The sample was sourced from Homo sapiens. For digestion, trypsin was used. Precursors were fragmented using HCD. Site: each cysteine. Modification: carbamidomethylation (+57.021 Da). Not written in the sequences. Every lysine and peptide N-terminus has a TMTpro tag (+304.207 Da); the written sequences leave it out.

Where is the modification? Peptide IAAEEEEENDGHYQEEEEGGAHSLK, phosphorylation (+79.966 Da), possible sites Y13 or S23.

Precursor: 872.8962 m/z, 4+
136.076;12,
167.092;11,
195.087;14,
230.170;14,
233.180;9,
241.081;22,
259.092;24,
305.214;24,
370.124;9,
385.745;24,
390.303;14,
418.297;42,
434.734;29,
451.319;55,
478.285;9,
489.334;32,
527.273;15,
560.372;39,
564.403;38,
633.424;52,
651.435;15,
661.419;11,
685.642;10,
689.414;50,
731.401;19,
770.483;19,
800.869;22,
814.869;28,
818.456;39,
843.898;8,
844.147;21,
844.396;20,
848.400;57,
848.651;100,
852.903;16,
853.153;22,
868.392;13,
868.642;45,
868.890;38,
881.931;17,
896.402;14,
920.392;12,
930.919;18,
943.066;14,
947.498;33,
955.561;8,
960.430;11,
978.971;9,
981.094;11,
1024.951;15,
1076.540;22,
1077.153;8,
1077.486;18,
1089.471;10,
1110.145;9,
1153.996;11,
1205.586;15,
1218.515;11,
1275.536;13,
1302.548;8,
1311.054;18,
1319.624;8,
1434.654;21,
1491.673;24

With the modification on S23 there is a fit to y4²⁺ at 434.734, y3 at 731.401 and b21²⁺ at 1311.054; with it on Y13 there is not. The peptide is IAAEEEEENDGHYQEEEEGGAHS[Phospho]LK; the site is S23.

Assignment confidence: confident, 99%
Identified fragments:
848.65	prec-H3PO4⁴⁺ 13C
848.40	prec-H3PO4⁴⁺
451.32	y1
633.42	y3-H3PO4
689.41	b4
868.64	prec-NH3⁴⁺
418.30	b1
560.37	b3
818.46	b5
868.89	prec-NH3⁴⁺ 13C
564.40	y2
947.50	b6
489.33	b2
434.73	y4²⁺
814.87	b12²⁺
385.75	y4-H3PO4²⁺
1491.67	b11
305.21	cleaved tag
259.09	int(EE)
241.08	int(EE-H2O)
1076.54	b7
1434.65	b10
770.48	y4-H3PO4
731.40	y3
1311.05	b21²⁺
930.92	y13²⁺
881.93	y13-H3PO4²⁺
1205.59	b8
527.27	y7²⁺
1024.95	b15²⁺
195.09	int(GH)
390.30	a1
896.40	b13²⁺
1275.54	b20²⁺
868.39	prec-H2O⁴⁺
136.08	imm. Y
167.09	int(GH-CO)
960.43	b14²⁺
661.42	a4
1154.00	b17²⁺
1218.52	b18²⁺
685.64	y15³⁺
1089.47	b16²⁺
978.97	y15-H3PO4²⁺
478.29	y7-H3PO4²⁺
955.56	y7-H3PO4
1302.55	b21-NH3²⁺
1319.62	b9